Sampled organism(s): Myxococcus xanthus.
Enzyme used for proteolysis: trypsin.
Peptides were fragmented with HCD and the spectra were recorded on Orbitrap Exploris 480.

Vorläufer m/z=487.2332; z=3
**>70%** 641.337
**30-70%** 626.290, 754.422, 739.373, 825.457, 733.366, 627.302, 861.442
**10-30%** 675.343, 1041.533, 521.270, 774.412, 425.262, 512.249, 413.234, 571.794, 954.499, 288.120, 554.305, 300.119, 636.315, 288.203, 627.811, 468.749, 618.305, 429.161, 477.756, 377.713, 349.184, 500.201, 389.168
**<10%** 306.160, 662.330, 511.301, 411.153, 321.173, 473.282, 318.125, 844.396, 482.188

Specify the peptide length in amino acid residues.
Residue count: 13.

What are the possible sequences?
GMETSEALSEHIR
Confidence: secure, 99%

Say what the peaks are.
{"641.337": "y5", "754.422": "y6", "825.457": "y7", "1041.533": "y9", "521.270": "y9(2+)", "425.262": "y3", "413.234": "y7(2+)", "571.794": "y10(2+)", "954.499": "y8", "288.120": "int(SEA)", "554.305": "y4", "636.315": "y11(2+)", "288.203": "y2", "468.749": "y8-H2O(2+)", "477.756": "y8(2+)", "377.713": "y6(2+)", "389.168": "int(TSEA)", "321.173": "y5(2+)"}
Further peaks fit a co-eluting peptide: SFINYSSR [z=2] - y3 349.184, y4 512.249, y5 626.290, y6 739.373